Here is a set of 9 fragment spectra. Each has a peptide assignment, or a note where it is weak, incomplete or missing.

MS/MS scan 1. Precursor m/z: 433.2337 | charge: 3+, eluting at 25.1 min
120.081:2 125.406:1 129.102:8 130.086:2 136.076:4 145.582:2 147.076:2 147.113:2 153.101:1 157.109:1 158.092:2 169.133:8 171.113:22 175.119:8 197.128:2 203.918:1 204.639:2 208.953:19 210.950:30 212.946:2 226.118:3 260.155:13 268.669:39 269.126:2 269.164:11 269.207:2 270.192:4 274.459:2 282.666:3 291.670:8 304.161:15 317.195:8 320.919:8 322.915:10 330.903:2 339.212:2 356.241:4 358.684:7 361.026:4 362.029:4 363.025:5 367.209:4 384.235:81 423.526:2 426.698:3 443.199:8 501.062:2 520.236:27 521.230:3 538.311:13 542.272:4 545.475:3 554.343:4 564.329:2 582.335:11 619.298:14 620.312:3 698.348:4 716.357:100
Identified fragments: 157.109 y1-18, 158.092 y1-17, 169.133 int(PV-28), 175.119 y1, 197.128 int(PV), 270.192 b2, 282.666 b5-18^2, 291.670 b5^2, 304.161 y2, 356.241 a3, 358.684 y6^2, 367.209 b3-17, 384.235 b3, 520.236 y4, 554.343 a5, 564.329 b5-18, 582.335 b5, 619.298 y5, 698.348 y6-18, 716.357 y6
Potential peptides:
1) RINPTPVSEER | 99%

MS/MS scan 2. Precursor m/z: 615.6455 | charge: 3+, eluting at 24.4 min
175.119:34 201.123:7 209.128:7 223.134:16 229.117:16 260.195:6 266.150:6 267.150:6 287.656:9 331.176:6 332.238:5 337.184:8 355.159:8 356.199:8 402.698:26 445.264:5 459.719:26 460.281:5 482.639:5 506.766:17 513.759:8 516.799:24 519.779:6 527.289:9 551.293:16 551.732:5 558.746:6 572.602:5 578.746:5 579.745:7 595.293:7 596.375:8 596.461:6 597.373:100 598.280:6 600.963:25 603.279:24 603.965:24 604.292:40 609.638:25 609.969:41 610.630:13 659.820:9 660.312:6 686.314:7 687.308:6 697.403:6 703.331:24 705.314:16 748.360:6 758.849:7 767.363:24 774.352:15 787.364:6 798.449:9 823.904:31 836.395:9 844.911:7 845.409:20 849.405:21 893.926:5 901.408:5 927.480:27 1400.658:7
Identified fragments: 175.119 y1, 201.123 int(SI), 223.134 y3^2, 287.656 y4^2, 402.698 y6^2, 445.264 y3, 459.719 y7^2, 527.289 b4, 603.279 y10^2, 609.638 precursor-18^3, 609.969 precursor-17^3, 659.820 y11^2, 686.314 y5-17, 697.403 b6, 703.331 y12^2, 758.849 y13-17^2, 767.363 y13^2, 787.364 y6-17, 798.449 b7, 823.904 y14^2, 901.408 y7-17, 927.480 b8, 1400.658 b12
Potential peptides:
1) [Acetyl]-RLQSIGTENTEENRR | 99%

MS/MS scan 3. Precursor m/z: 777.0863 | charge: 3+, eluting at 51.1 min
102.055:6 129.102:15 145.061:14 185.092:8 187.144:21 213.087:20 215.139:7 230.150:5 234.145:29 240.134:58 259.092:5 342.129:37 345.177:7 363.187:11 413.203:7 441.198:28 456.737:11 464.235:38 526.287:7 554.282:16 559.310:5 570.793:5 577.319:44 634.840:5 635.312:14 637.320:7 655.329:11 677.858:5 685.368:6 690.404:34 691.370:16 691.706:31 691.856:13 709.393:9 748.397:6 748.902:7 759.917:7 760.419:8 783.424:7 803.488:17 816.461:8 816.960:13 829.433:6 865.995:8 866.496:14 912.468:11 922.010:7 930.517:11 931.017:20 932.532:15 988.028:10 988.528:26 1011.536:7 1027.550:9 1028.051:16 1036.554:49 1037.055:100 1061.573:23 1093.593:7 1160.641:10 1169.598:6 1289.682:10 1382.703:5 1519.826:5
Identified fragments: 102.055 imm. E, 129.102 y1-18, 145.061 b1, 185.092 int(PD-28), 187.144 int(LT-28), 213.087 int(PD), 215.139 int(LT), 230.150 a2, 234.145 y2, 240.134 b2-18, 259.092 int(EE), 342.129 int(PDE), 345.177 y3-18, 363.187 y3, 441.198 int(PDEV), 464.235 y4, 554.282 int(PDEVL), 559.310 y5-18, 577.319 y5, 634.840 b11^2, 655.329 int(PDEVLT), 690.404 y6, 691.370 y18^3, 691.706 y18^3+i, 709.393 y12^2, 759.917 y13^2, 760.419 y13^2+i, 803.488 y7, 816.461 y14^2, 816.960 y14^2+i, 865.995 y15^2, 866.496 y15^2+i, 912.468 b8, 930.517 y16^2, 931.017 y16^2+i, 932.532 y8, 988.028 y17^2, 1027.550 y18-18^2, 1028.051 y18-18^2+i, 1036.554 y18^2, 1037.055 y18^2+i, 1061.573 y9, 1160.641 y10, 1169.598 b10, 1289.682 y11
Potential peptides:
1) [Carbamyl]-TLPDEVLTKEVEELILTESK | 99%

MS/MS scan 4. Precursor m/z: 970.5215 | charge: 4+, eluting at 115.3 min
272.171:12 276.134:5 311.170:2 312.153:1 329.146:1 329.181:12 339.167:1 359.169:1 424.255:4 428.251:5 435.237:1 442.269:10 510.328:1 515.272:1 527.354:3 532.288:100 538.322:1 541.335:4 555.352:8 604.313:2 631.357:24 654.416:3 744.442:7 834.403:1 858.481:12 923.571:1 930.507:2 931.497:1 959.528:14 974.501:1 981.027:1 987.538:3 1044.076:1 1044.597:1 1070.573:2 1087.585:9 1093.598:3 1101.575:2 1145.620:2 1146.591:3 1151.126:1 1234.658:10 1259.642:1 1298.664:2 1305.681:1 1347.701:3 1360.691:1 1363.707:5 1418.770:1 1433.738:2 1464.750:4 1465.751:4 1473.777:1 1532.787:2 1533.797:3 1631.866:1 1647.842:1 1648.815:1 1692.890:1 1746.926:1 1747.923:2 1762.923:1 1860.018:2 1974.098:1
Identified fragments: 272.171 y2, 276.134 int(FQ), 311.170 int(ISQ-18), 329.146 int(NVD), 329.181 int(ISQ), 424.255 b4-18, 428.251 int(SQIV), 435.237 y3, 442.269 b4, 527.354 a5, 532.288 y4, 538.322 b5-17, 555.352 b5, 631.357 y5, 654.416 b6, 744.442 y6, 858.481 y7, 930.507 b18^2, 959.528 y8, 1044.076 b20^2, 1070.573 y9-17, 1087.585 y9, 1093.598 b21^2, 1151.126 b22^2, 1234.658 y10, 1363.707 y11, 1464.750 y12, 1465.751 y12+i, 1860.018 b18
Potential peptides:
1) LISQIVSSITASLRFDGALNVDLTEFQTNLVPYPR with an M+1 precursor | 90%

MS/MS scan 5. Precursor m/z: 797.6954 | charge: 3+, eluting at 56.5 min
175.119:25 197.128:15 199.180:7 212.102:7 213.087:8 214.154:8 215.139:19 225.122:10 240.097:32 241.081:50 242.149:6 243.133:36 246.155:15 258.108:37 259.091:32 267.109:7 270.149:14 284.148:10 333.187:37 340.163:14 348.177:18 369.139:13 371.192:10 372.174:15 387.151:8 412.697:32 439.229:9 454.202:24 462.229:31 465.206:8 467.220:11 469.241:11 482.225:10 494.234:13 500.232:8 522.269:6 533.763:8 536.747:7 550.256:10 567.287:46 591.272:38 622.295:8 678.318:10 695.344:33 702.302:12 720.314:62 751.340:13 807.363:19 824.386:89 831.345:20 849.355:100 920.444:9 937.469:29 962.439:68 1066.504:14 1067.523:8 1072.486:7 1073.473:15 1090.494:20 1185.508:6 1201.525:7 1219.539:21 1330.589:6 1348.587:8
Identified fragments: 175.119 y1, 246.155 y2, 333.187 y3, 369.139 int(EEQ-18), 371.192 int(IQE), 372.174 int(ELE), 387.151 int(EEQ), 462.229 y4, 500.232 int(QELE), 536.747 y9-18^2, 591.272 y5, 702.302 y6-18, 720.314 y6, 831.345 y7-18, 849.355 y7, 962.439 y8, 1072.486 y9-18, 1073.473 y9-17, 1090.494 y9, 1201.525 y10-18, 1219.539 y10, 1348.587 y11
Potential peptides:
1) [Acetyl]-M[Oxidation]QQNIQELEEQLEEEESAR | 90%

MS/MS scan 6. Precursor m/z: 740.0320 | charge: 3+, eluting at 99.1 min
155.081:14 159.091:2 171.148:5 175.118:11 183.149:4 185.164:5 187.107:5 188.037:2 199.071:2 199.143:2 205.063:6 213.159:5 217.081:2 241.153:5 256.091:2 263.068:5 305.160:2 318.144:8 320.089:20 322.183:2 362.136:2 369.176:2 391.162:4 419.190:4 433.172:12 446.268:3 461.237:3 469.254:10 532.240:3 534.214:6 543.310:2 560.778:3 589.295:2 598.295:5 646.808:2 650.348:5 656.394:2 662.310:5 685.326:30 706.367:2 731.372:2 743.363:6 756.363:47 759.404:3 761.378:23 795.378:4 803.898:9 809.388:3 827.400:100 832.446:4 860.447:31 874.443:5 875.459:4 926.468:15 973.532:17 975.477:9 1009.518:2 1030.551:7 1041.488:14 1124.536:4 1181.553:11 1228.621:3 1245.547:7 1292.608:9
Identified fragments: 171.148 int(VV-28), 175.118 y1, 185.164 int(VI-28), 199.071 int(TD-18), 199.143 int(VV), 213.159 int(VI), 217.081 int(TD), 305.160 y2-17, 322.183 y2, 469.254 y3, 589.295 b11^2, 598.295 y4, 646.808 b12^2, 685.326 y5, 756.363 y6, 809.388 y7-18, 827.400 y7, 926.468 y8, 1041.488 y9, 1292.608 b12
Potential peptides:
1) [Acetyl]-AGYTDKVVIGMDVAASEFFR | 90%

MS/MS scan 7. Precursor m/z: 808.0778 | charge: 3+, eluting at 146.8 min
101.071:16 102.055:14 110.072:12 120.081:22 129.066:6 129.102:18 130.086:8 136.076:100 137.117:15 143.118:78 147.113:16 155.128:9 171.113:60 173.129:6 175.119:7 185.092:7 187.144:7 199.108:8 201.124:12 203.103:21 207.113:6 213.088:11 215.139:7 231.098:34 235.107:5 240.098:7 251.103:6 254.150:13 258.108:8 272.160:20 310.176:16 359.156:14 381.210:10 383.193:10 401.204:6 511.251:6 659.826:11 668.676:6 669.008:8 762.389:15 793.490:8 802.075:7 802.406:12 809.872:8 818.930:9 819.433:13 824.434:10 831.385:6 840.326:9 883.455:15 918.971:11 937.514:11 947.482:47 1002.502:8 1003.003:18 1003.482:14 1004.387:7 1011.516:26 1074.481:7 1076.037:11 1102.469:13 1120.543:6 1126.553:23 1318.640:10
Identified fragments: 101.071 imm. Q, 102.055 imm. E, 129.066 int(GA), 129.102 y1-18, 130.086 y1-17, 136.076 imm. Y, 143.118 a2, 147.113 y1, 171.113 b2, 173.129 int(VT-28), 201.124 int(VT), 203.103 int(TE-28), 207.113 int(AY-28), 213.088 int(TE-18), 231.098 int(TE), 235.107 int(AY), 240.098 int(EQ-18), 254.150 b3-18, 258.108 int(EQ), 272.160 b3, 310.176 y2, 359.156 int(TEQ), 381.210 y3, 383.193 b4-18, 401.204 b4, 511.251 b5-18, 762.389 y13^2, 793.490 y7, 802.075 precursor-18^3, 802.406 precursor-17^3, 818.930 y14^2, 819.433 y14^2+i, 883.455 y15^2, 918.971 y16^2, 947.482 y17^2, 1002.502 y18-18^2, 1003.003 y18-17^2, 1011.516 y18^2, 1076.037 y19^2, 1126.553 y20^2
Potential peptides:
1) AVTEQGAELSNEERN[Deamidated]LLSVAYK | 65%
2) AVTEQGAELSN[Deamidated]EERNLLSVAYK | 35%
The doubt is over which residue is modified.

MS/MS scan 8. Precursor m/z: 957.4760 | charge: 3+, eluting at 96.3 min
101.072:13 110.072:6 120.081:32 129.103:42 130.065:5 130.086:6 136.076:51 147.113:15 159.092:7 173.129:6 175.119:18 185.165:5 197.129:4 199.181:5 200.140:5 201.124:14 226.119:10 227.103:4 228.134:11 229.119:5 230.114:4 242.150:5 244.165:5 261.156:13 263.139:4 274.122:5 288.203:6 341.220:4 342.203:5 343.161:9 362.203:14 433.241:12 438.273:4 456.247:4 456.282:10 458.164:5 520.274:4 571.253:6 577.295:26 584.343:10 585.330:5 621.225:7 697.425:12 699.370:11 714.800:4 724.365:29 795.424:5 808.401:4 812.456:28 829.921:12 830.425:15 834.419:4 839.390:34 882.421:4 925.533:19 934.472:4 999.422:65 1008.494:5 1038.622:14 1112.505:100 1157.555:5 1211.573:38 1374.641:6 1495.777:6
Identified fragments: 120.081 imm. F, 129.103 y1-18, 130.086 y1-17, 136.076 imm. Y, 147.113 y1, 200.140 int(NI-28), 201.124 a2, 228.134 int(NI), 229.119 b2, 261.156 y2, 263.139 int(YV), 274.122 int(LC[Carbamidomethyl]), 341.220 int(NIL), 343.161 int(VEN), 362.203 y3, 433.241 y4, 438.273 b4-18, 456.247 int(VENI), 456.282 b4, 520.274 y5, 577.295 y6, 585.330 b5, 699.370 b6, 724.365 y7, 795.424 b7-17, 812.456 b7, 829.921 b15^2, 830.425 b15^2+i, 839.390 y8, 925.533 b8, 999.422 y9, 1038.622 b9, 1112.505 y10, 1211.573 y11, 1374.641 y12, 1495.777 b14
Potential peptides:
1) DLKVENILLNDGGNYVLC[Carbamidomethyl]DFGSATNK with an M+1 precursor | 90%

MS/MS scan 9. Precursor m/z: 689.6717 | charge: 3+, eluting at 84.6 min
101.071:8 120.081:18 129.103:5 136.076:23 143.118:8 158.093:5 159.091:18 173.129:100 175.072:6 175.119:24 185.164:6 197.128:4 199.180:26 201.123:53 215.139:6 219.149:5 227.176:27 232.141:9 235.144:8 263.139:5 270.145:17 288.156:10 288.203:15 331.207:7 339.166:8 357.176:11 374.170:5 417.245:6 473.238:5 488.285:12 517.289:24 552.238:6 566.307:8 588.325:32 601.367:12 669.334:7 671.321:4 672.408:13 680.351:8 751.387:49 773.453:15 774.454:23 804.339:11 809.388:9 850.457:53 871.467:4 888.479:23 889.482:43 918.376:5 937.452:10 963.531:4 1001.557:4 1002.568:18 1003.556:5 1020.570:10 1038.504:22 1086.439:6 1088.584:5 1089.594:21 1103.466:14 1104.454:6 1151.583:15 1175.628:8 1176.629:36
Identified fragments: 101.071 imm. Q, 120.081 imm. F, 136.076 imm. Y, 158.093 y1-17, 159.091 imm. W, 175.119 y1, 197.128 b2, 232.141 y2, 331.207 y3, 374.170 int(PFE), 473.238 b4, 517.289 y4, 566.307 y10-17^2, 588.325 y5, 680.351 y12-18^2, 751.387 y6, 804.339 b7, 850.457 y7, 918.376 b8, 963.531 y8, 1020.570 y9, 1086.439 b10-17, 1103.466 b10
Potential peptides:
1) VPFESEDNQGIVYAWVGR with an M+1 precursor | 90%

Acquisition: Derived from Homo sapiens. For digestion, trypsin was used. Dissociation method: HCD.